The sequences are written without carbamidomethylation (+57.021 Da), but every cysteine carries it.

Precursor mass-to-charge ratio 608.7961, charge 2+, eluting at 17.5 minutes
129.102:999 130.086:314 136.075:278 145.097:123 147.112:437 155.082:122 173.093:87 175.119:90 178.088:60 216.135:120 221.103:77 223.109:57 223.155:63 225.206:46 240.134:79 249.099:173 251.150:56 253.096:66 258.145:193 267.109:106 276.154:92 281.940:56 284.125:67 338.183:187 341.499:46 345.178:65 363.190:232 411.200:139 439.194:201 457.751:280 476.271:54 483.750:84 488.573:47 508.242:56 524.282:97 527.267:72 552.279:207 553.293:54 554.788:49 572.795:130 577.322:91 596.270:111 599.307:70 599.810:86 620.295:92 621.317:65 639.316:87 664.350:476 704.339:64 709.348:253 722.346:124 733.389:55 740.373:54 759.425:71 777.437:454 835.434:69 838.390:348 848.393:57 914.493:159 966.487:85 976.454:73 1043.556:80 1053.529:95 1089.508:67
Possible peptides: {"YSKEIEEYR": "very high, 99%"}
Precursor error: +0.4 ppm | Intensity explained: 20% | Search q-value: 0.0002
Matched peaks: 136.075 = imm Y; 175.119 = y1; 223.109 = a2; 338.183 = y2; 483.750 = y7^2; 508.242 = b4; 527.267 = y8^2; 596.270 = y4; 621.317 = b5; 709.348 = y5; 838.390 = y6; 966.487 = y7; 1053.529 = y8

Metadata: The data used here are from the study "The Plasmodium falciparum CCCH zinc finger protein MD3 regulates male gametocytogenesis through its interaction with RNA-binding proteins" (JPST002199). Experimental condition: organism: Plasmodium falciparum. Proteolysis: trypsin. The fragments were produced by HCD.